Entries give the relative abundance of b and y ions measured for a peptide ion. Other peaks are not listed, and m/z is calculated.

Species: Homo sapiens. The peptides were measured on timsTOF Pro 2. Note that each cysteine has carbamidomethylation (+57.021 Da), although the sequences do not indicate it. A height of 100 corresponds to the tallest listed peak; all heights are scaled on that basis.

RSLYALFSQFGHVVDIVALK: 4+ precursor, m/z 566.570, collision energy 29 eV
1197.699 -> 13 y11
1050.631 -> 7 y10
938.509 -> 19 b8
856.550 -> 15 y8
851.477 -> 54 b7
836.975 -> 26 y15^2
780.433 -> 78 y14^2
757.482 -> 22 y7
706.898 -> 46 y13^2
704.409 -> 100 b6
663.382 -> 36 y12^2
658.413 -> 23 y6
599.353 -> 55 y11^2
591.325 -> 99 b5
543.386 -> 30 y5
520.288 -> 30 b4
497.308 -> 29 y9^2
430.302 -> 26 y4
428.779 -> 23 y8^2
357.224 -> 79 b3
331.234 -> 23 y3
260.197 -> 38 y2

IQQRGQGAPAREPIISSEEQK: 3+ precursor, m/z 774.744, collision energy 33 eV
1030.542 -> 63 y9
1024.530 -> 41 b19^2
960.008 -> 60 b18^2
820.405 -> 54 y7
620.289 -> 100 y5
582.323 -> 53 b11^2
404.214 -> 69 y3

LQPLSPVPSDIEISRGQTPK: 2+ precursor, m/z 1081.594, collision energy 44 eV
1632.896 -> 44 b15
1623.870 -> 47 y15
1427.749 -> 92 y13
1128.637 -> 32 y10
1034.552 -> 66 b10
1015.553 -> 87 y9
886.510 -> 74 y8
539.319 -> 67 b5
452.287 -> 100 b4

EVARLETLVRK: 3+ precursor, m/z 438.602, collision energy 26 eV
912.515 -> 12 b8
858.541 -> 17 y7
799.431 -> 21 b7
745.457 -> 48 y6
698.383 -> 22 b6
616.414 -> 63 y5
592.877 -> 87 y10^2
584.346 -> 24 b10^2
569.341 -> 18 b5
543.343 -> 100 y9^2
515.366 -> 61 y4
507.825 -> 16 y8^2
456.257 -> 14 b4
429.774 -> 28 y7^2
402.282 -> 83 y3
308.711 -> 42 y5^2
303.214 -> 49 y2
300.155 -> 32 b3
258.187 -> 39 y4^2

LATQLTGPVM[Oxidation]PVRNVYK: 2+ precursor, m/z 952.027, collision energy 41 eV
1376.735 -> 86 y12
1275.688 -> 10 y11
1218.666 -> 22 y10
1121.614 -> 59 y9
1028.545 -> 100 b10
1022.545 -> 61 y8
875.510 -> 48 y7
679.389 -> 57 y5
527.319 -> 45 b5

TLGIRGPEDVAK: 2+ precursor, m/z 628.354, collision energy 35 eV
1109.595 -> 42 b11
1041.569 -> 25 y10
1038.558 -> 26 b10
939.489 -> 100 b9
871.463 -> 59 y8
824.462 -> 36 b8
715.362 -> 23 y7
658.341 -> 23 y6
541.346 -> 24 b5
317.218 -> 34 y3
272.160 -> 50 b3
218.150 -> 67 y2

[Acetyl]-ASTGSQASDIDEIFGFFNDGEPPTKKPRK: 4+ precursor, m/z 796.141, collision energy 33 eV
1464.649 -> 29 b14
1366.744 -> 33 y12
1304.656 -> 35 y23^2
1204.496 -> 12 b12
1111.566 -> 40 y19^2
1054.052 -> 37 y18^2
951.610 -> 44 y8
932.989 -> 77 y16^2
859.455 -> 63 y15^2
847.343 -> 10 b9
830.944 -> 68 y14^2
757.504 -> 25 y6
757.410 -> 75 y13^2
732.316 -> 26 b8
683.875 -> 100 y12^2
645.284 -> 45 b7
626.854 -> 38 y11^2
574.247 -> 26 b6
476.309 -> 29 y8^2
446.188 -> 25 b5
359.156 -> 17 b4